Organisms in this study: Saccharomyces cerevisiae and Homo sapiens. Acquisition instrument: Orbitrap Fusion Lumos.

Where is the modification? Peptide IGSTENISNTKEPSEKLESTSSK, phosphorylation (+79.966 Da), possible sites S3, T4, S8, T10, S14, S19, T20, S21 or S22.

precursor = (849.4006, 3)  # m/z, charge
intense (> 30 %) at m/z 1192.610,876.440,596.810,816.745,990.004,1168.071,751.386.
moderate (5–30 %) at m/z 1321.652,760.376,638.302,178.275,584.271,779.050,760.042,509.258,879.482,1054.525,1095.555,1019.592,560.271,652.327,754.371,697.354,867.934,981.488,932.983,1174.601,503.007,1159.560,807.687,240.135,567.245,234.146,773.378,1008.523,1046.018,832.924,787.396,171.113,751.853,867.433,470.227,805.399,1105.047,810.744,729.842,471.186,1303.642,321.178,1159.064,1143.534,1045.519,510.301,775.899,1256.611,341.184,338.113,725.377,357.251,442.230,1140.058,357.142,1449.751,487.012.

site: S3 | peptide: IGS[Phospho]TENISNTKEPSEKLESTSSK. The ion evidence from b3 at 338.113 and y20^2 at 1105.047 matches a modified S3 and not a modification on T4. y16^2 at 876.440, y18^2 at 990.004 and y19^2 at 1054.525 will fit S3 but will not fit S8. Supporting ion data: y16^2 at 876.440, y18^2 at 990.004 and y19^2 at 1054.525. Fit: S3, not T10.

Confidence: 0.98
Fragment assignments: [(234.15, "y2"), (321.18, "y3"), (509.26, "y5"), (638.30, "y6"), (751.39, "y7"), (879.48, "y8"), (1008.52, "y9"), (1095.56, "y10"), (1192.61, "y11"), (596.81, "y11^2"), (1321.65, "y12"), (1449.75, "y13"), (725.38, "y13^2"), (775.90, "y14^2"), (832.92, "y15^2"), (876.44, "y16^2"), (932.98, "y17^2"), (990.00, "y18^2"), (1054.53, "y19^2"), (1105.05, "y20^2"), (171.11, "b2"), (338.11, "b3"), (1174.60, "y11-18"), (1303.64, "y12-18"), (652.33, "y12-18^2"), (867.43, "y16-18^2"), (867.93, "y16-17^2"), (981.49, "y18-17^2"), (1045.52, "y19-18^2"), (1046.02, "y19-17^2"), (1168.07, "y22-98^2"), (240.14, "b3-98"), (341.18, "b4-98"), (470.23, "b5-98"), (584.27, "b6-98"), (697.35, "b7-98"), (1256.61, "b12-98"), (816.75, "parent-98^3"), (442.23, "internal-KEPS")]